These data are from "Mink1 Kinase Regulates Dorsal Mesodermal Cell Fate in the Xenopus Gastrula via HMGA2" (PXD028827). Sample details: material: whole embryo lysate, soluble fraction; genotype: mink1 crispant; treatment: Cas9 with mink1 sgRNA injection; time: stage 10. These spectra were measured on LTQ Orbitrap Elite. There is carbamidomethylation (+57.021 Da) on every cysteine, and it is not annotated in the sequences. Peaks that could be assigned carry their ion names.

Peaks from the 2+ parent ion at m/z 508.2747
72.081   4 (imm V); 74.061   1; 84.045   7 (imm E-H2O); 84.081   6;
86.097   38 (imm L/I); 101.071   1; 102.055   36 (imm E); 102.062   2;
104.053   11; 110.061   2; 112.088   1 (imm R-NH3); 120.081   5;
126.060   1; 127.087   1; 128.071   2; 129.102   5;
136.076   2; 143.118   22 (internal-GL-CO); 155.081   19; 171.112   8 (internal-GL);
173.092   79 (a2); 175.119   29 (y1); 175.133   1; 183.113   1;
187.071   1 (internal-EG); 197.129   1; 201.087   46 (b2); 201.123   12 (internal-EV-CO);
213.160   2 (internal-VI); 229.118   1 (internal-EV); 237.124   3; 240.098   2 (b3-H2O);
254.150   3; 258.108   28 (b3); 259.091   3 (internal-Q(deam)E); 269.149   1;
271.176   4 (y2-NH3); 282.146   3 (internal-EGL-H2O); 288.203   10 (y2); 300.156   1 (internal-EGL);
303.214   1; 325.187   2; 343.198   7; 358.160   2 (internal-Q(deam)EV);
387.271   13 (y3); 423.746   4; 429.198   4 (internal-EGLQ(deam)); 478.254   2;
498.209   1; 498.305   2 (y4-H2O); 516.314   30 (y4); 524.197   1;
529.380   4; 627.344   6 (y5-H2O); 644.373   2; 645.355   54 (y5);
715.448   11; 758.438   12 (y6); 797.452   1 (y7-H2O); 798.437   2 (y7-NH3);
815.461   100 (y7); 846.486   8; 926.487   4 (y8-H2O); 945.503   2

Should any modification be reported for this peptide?
Yes, as follows: deamidation on Q5.

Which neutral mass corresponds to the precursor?
1014.535 Da, obtained as 2 × (m/z − 1.00728).

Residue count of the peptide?
9 residues long.

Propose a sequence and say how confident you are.
AEGLQ(deam)EVIR [99%]

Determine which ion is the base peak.
m/z 815.461 is assigned as y7, that is, the last 7 residues (GLQEVIR), charge 1+.

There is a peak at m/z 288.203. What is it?
mz=288.203; ion=y2; description=the last 2 residues (IR), charge 1+